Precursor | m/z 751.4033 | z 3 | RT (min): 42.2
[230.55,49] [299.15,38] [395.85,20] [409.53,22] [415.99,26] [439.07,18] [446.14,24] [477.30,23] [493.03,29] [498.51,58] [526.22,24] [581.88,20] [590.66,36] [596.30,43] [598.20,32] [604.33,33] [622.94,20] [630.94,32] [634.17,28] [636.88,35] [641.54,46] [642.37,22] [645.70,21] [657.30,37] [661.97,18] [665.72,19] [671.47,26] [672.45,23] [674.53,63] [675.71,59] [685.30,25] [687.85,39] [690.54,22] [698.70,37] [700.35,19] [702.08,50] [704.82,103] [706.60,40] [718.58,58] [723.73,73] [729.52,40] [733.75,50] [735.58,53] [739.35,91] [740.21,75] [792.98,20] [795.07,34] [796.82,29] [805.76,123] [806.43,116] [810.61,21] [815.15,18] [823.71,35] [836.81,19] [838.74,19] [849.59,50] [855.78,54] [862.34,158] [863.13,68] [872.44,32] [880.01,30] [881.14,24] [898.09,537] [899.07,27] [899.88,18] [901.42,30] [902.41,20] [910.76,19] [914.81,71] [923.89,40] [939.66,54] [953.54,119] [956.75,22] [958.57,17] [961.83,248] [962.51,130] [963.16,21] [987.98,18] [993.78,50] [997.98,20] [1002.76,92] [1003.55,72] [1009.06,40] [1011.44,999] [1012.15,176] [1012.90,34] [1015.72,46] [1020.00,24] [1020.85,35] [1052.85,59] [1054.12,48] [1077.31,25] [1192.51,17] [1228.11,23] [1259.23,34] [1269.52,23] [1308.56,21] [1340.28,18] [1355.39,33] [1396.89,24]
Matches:
#1 VMVQALVDHPSLINELSSATK 0.99
Modified residues: none
Error: -0.1 ppm
Share of listed intensity explained: 40%
Bond coverage: 9 of 20
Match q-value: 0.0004
Protein: Replication initiation protein (C8U37_1383, A0A2T5I6V3)
Location: 216-236
Organism: Trichococcus patagoniensis
Residues whose order the peaks leave open: V7-D8, H9-P10, S11-L12, I13-K21
Marked peaks:
* 581.88 = y11++
* 805.76 = y15++
* 862.34 = y16++
* 898.09 = y17++
* 961.83 = y18++
* 962.51 = y9+
* 1002.76 = y19-H2O++ or b19++
* 1011.44 = y19++
* 1077.31 = y20++
* 1396.89 = y13+

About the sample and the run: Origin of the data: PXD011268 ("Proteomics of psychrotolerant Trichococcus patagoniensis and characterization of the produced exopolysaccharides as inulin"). Sample origin: Trichococcus patagoniensis. Conditions of this sample: strain: DSM 18806T; material: cells; treatment: growth at 30 °C; extract: French press lysate, in-gel tryptic digest; fraction: gel slice c. The enzyme used for digestion was trypsin. Fragmentation: CID; instrument: LTQ Orbitrap. Fragments were measured at unit resolution, so match them within 0.5 m/z.